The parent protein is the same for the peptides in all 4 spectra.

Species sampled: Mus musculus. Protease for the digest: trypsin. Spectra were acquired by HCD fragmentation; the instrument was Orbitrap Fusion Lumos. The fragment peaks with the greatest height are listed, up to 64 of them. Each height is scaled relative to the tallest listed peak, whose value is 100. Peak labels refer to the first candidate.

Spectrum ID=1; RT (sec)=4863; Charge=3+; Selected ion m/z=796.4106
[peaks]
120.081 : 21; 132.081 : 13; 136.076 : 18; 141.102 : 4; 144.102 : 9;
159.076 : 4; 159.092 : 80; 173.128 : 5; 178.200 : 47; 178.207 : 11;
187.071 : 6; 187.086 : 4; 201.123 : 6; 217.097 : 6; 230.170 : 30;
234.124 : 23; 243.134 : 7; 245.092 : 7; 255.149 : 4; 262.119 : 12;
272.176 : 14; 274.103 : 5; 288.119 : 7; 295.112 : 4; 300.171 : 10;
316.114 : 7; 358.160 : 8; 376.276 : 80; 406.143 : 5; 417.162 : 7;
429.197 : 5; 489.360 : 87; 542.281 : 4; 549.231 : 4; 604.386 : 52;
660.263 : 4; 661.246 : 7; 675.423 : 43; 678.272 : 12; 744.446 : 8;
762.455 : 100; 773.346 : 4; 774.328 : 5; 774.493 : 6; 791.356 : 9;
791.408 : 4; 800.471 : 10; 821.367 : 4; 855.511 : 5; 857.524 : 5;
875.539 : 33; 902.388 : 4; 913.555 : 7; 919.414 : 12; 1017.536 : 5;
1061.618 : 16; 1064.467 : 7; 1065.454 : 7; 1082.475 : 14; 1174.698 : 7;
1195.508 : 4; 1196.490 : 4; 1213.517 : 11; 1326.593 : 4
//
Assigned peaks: 376.276 is y(1) +K(+229.16) | 489.360 is y(2) +L | 604.386 is y(3) +D | 675.423 is y(4) +A | 762.455 is y(5) +S | 875.539 is y(6) +L | 1061.618 is y(7) +W | 1174.698 is y(8) +L | 262.119 is b(2) +NF | 549.231 is b(5) +TGE | 678.272 is b(6) +E | 791.356 is b(7) +I | 919.414 is b(8) +Q | 1082.475 is b(9) +Y | 1213.517 is b(10) +M | 1326.593 is b(11) +L | 744.446 is y(5)-H2O | 857.524 is y(6)-H2O | 245.092 is b(2)-NH3 | 660.263 is b(6)-H2O | 661.246 is b(6)-NH3 | 773.346 is b(7)-H2O | 774.328 is b(7)-NH3 | 902.388 is b(8)-NH3 | 1064.467 is b(9)-H2O | 1065.454 is b(9)-NH3 | 1195.508 is b(10)-H2O | 1196.490 is b(10)-NH3 | 234.124 is a(2) | 159.076 is internal TG | 173.128 is internal LS-CO | 187.071 is internal GE | 201.123 is internal LS | 243.134 is internal EI | 272.176 is internal LW-CO | 274.103 is internal SAD | 288.119 is internal TGE | 295.112 is internal YM | 300.171 is internal LW | 316.114 is internal GEE | 417.162 is internal TGEE | 429.197 is internal GEEI | 120.081 is Imm-F | 136.076 is Imm-Y | 159.092 is Imm-W | 230.170 is tag ion
Plausible peptides:
#1 NFTGEEIQYMLWLSADLK(+229.16), very strong

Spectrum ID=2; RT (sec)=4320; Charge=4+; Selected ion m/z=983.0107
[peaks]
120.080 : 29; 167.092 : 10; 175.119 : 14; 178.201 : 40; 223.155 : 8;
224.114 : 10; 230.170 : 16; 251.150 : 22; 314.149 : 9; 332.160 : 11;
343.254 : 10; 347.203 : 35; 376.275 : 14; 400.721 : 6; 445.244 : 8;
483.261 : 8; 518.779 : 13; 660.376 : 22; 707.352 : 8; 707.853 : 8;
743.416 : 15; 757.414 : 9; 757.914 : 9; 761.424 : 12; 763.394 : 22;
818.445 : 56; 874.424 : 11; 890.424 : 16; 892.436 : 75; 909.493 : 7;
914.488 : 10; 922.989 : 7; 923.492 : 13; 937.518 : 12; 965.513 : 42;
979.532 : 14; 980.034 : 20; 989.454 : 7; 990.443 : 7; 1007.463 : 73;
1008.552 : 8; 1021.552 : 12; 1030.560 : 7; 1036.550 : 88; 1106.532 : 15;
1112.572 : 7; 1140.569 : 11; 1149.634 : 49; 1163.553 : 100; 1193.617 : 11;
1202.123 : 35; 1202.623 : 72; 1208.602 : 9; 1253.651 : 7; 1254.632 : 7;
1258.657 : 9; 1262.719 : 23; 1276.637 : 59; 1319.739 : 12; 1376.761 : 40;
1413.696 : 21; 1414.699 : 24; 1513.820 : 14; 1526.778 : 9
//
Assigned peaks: 175.119 is y(1) +R | 347.203 is y(3) +TA | 763.394 is y(7) | 892.436 is y(8) +E | 1007.463 is y(9) +N(+0.98) | 1106.532 is y(10) +V | 1163.553 is y(11) +G | 1276.637 is y(12) +L | 1413.696 is y(13) +H | 707.352 is y(13)^2 | 1526.778 is y(14) +I | 1208.602 is y(22)^2 | 343.254 is b(1) +(+229.16)-L | 660.376 is b(4) +STE | 761.424 is b(5) +T | 818.445 is b(6) +G | 965.513 is b(7) +F | 1036.550 is b(8) +A | 1149.634 is b(9) +L | 1262.719 is b(10) +L | 1319.739 is b(11) +G | 1376.761 is b(12) +G | 1513.820 is b(13) +H | 757.414 is b(13)^2 | 922.989 is b(16)^2 +PSF | 979.532 is b(17)^2 +L | 1202.123 is b(21)^2 | 1258.657 is b(22)^2 +I | 874.424 is y(8)-H2O | 989.454 is y(9)-H2O | 990.443 is y(9)-NH3 | 743.416 is b(5)-H2O | 1193.617 is b(21)-NH3^2 | 937.518 is a(7) | 1008.552 is a(8) | 223.155 is internal IH-CO | 251.150 is internal IH | 314.149 is internal PSF-H2O | 332.160 is internal PSF | 445.244 is internal PSFL | 120.080 is Imm-F | 230.170 is tag ion | 707.853 is y(13)^2 isotope | 757.914 is b(13)^2 isotope | 923.492 is b(16)^2 isotope | 980.034 is b(17)^2 isotope | 1202.623 is b(21)^2 isotope | 1414.699 is y(13) isotope
Plausible peptides:
#1 (+229.16)-LSTETGFALLGGHPSFLTTQDIHLGVN(+0.98)ESLTDTAR, very strong

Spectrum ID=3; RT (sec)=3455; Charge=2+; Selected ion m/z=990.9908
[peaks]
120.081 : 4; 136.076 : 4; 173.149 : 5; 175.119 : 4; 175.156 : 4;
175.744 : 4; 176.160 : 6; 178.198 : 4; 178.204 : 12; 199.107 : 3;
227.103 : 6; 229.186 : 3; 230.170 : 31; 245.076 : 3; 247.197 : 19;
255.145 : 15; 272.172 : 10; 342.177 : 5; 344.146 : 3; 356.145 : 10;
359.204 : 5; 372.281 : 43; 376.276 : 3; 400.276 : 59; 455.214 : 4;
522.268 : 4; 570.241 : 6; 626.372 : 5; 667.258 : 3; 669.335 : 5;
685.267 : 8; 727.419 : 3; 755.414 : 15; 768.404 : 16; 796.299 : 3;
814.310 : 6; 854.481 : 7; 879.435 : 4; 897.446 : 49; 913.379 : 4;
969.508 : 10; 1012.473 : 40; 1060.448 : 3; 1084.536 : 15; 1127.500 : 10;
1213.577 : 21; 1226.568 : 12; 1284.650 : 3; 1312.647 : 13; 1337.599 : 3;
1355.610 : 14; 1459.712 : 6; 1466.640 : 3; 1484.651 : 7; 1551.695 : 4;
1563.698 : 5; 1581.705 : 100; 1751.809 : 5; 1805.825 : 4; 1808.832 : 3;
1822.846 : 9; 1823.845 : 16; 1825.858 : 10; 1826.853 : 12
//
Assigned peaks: 175.119 is y(1) +R | 272.172 is y(2) +P | 359.204 is y(3) +S | 522.268 is y(4) +Y | 669.335 is y(5) +F | 768.404 is y(6) +V | 897.446 is y(7) +E | 1012.473 is y(8) +D | 1127.500 is y(9) +D | 1226.568 is y(10) +V | 1355.610 is y(11) +E | 1484.651 is y(12) +E | 1581.705 is y(13) +P | 400.276 is b(1) +(+229.16)-K(+42.01) | 626.372 is b(3) +PE | 755.414 is b(4) +E | 854.481 is b(5) +V | 969.508 is b(6) +D | 1084.536 is b(7) +D | 1213.577 is b(8) +E | 1312.647 is b(9) +V | 1459.712 is b(10) +F | 255.145 is y(2)-NH3 | 342.177 is y(3)-NH3 | 879.435 is y(7)-H2O | 1337.599 is y(11)-H2O | 1466.640 is y(12)-H2O | 1563.698 is y(13)-H2O | 372.281 is a(1) | 727.419 is a(4) | 1284.650 is a(9) | 199.107 is internal PE-CO | 227.103 is internal PE | 245.076 is internal DE | 344.146 is internal EVD | 356.145 is internal PEE | 455.214 is internal PEEV | 570.241 is internal PEEVD | 685.267 is internal PEEVDD | 120.081 is Imm-F | 136.076 is Imm-Y | 230.170 is tag ion
Plausible peptides:
#1 (+229.16)-K(+42.01)PEEVDDEVFYSPR, strong

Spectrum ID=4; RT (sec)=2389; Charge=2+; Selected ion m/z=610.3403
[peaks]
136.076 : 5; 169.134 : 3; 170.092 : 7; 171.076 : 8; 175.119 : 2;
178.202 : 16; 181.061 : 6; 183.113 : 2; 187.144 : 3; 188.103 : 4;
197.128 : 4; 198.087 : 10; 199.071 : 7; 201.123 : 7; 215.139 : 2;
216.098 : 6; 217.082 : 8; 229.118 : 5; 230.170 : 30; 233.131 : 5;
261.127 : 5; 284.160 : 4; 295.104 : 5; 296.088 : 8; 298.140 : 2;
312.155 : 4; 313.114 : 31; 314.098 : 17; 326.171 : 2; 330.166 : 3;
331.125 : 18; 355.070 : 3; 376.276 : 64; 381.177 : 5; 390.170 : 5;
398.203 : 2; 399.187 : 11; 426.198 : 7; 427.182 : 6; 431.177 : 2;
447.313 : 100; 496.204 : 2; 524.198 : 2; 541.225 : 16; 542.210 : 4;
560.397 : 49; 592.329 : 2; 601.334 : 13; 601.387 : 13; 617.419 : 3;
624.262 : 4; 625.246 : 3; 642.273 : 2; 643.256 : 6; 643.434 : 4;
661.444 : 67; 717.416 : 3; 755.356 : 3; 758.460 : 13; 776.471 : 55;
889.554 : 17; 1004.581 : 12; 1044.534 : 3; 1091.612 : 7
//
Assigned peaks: 376.276 is y(1) +K(+229.16) | 447.313 is y(2) +A | 560.397 is y(3) +L | 661.444 is y(4) +T | 776.471 is y(5) +D | 889.554 is y(6) +L | 1004.581 is y(7) +D | 1091.612 is y(8) +S | 216.098 is b(2) +QS | 331.125 is b(3) +D | 643.434 is y(4)-H2O | 758.460 is y(5)-H2O | 198.087 is b(2)-H2O | 199.071 is b(2)-NH3 | 313.114 is b(3)-H2O | 314.098 is b(3)-NH3 | 426.198 is b(4)-H2O | 427.182 is b(4)-NH3 | 541.225 is b(5)-H2O | 542.210 is b(5)-NH3 | 642.273 is b(6)-H2O | 643.256 is b(6)-NH3 | 755.356 is b(7)-H2O | 188.103 is a(2) | 601.334 is p-H2O^2 | 187.144 is internal TL-CO | 197.128 is internal TL-H2O | 201.123 is internal DL-CO | 215.139 is internal TL | 217.082 is internal DT | 229.118 is internal DL | 312.155 is internal LDT-H2O | 330.166 is internal LDT | 431.177 is internal SDLD | 230.170 is tag ion
Plausible peptides:
#1 QSDLDTLAK(+229.16), very strong

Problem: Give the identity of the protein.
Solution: Ornithine transcarbamylase, mitochondrial (Otc, P11725).

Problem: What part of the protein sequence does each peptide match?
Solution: NFTGEEIQYMLWLSADLK (47-64), LSTETGFALLGGHPSFLTTQDIHLGVNESLTDTAR (95-129), QSDLDTLAK (145-153), KPEEVDDEVFYSPR (307-320).

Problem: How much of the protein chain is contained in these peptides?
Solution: In residues: 76 of 354, or 21%.